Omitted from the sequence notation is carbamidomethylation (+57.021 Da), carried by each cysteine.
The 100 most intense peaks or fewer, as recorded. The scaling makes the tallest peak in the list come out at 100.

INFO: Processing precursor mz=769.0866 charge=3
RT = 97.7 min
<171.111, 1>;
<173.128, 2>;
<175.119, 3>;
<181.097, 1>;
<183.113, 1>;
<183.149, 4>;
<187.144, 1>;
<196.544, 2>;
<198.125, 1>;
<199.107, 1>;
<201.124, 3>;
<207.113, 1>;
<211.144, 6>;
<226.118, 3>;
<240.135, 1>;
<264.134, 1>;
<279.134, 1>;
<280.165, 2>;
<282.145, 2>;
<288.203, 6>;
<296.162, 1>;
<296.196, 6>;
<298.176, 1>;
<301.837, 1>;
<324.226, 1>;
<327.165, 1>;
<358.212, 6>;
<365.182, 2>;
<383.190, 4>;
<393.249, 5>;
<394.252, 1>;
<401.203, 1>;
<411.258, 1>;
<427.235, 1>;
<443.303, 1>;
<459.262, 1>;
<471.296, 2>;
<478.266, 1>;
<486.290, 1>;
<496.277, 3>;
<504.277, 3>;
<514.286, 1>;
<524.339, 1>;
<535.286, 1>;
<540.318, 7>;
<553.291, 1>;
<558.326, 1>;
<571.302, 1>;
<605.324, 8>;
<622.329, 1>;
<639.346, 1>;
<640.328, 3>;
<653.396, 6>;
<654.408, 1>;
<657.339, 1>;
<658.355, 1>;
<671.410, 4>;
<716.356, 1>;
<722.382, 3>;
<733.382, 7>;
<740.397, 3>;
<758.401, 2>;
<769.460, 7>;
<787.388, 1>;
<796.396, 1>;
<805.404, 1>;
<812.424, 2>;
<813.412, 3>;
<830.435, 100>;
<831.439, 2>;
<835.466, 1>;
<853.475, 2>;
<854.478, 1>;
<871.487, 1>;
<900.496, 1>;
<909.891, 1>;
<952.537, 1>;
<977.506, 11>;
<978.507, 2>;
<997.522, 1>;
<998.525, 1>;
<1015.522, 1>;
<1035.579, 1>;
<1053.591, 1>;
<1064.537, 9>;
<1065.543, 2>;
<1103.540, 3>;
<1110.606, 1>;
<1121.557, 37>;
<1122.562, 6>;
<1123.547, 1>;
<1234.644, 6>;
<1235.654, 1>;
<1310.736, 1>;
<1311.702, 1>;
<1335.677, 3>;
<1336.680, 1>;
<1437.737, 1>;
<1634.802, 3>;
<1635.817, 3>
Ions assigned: 175.119 y1 | 288.203 y2 | 504.277 y4 | 605.324 y5 | 733.382 y6 | 830.435 y7 | 977.506 y8 | 1064.537 y9 | 1121.557 y10 | 1234.644 y11 | 1335.677 y12 | 201.124 b2 | 411.258 b4 | 524.339 b5 | 671.410 b6 | 716.356 y6-NH3 | 812.424 y7-H2O | 813.412 y7-NH3 | 1103.540 y10-H2O | 183.113 b2-H2O | 296.196 b3-H2O | 393.249 b4-H2O | 653.396 b6-H2O | 1053.591 b10-H2O | 1310.736 b13-H2O | 173.128 a2 | 171.111 internal IG | 181.097 internal PT-H2O | 183.149 internal LP-CO | 198.125 internal PQ-CO | 199.107 internal PT | 211.144 internal LP | 226.118 internal PQ | 280.165 internal SLP-H2O | 298.176 internal SLP | 324.226 internal LPL | 327.165 internal PQT | 358.212 internal PLF | 401.203 internal PTTT | 459.262 internal LFPT | 471.296 internal LPLF | 514.286 internal PTTTI | 394.252 b4-H2O isotope | 831.439 y7 isotope | 978.507 y8 isotope | 1065.543 y9 isotope | 1122.562 y10 isotope | 1235.654 y11 isotope | 1336.680 y12 isotope
Candidate: LSLPLFPTTTIGSFPQTSEIR - firm
Error: +0.6 ppm | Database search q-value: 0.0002 | Source protein: 5-methyltetrahydropteroyltriglutamate--homocysteine S-methyltransferase (SMACR_05345, A0A8S8ZWH3) | Termini: one end was not made by the enzyme | Residues whose order the peaks leave open: L1-S2, L3-P4, P7-T9, S18-E19

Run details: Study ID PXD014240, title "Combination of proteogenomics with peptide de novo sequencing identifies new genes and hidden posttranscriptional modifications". Species sampled: Sordaria macrospora. Sample conditions: strain: R19027 (wild type); genotype: wild type; genome: PRJNA391581; material: mycelium; time: 7 days; medium: BMM liquid medium; method: trypsin digestion, pH 8. The protein sample was treated with trypsin for digestion.